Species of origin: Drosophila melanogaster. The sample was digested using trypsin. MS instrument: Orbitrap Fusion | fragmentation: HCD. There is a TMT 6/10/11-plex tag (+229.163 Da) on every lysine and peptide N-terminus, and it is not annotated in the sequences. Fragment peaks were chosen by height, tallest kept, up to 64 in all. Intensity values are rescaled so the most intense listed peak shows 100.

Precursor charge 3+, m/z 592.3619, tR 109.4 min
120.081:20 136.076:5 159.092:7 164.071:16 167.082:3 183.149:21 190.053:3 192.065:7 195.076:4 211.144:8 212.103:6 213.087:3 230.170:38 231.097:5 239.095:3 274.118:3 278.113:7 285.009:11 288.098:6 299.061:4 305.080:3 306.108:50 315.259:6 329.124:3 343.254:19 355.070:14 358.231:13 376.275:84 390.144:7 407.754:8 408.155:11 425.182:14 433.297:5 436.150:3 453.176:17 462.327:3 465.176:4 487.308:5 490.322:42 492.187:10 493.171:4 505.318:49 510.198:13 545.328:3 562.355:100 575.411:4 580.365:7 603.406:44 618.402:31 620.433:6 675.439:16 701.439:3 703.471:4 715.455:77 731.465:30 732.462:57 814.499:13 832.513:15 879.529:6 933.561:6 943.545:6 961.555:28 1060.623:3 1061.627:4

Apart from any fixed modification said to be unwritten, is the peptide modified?
No, none.

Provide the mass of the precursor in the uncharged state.
The value is 1774.064 Da, the product of (m/z − 1.00728) and 3.

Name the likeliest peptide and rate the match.
IFLQTEVPLEK
How sure: 99%
Also possible: none

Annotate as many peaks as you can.
120.081 -> imm(F) | 183.149 -> int PL-CO | 211.144 -> int PL | 213.087 -> int TE-H2O | 230.170 -> tag ion | 231.097 -> int TE | 315.259 -> a1 | 343.254 -> b1 | 358.231 -> y4++ | 376.275 -> y1 | 462.327 -> a2 | 487.308 -> y2-H2O | 490.322 -> b2 | 505.318 -> y2 | 575.411 -> a3 | 603.406 -> b3 | 618.402 -> y3 | 703.471 -> a4 | 715.455 -> y4 | 731.465 -> b4 | 814.499 -> b5-H2O | 832.513 -> b5 | 933.561 -> a6 | 943.545 -> b6-H2O | 961.555 -> b6 | 1060.623 -> b7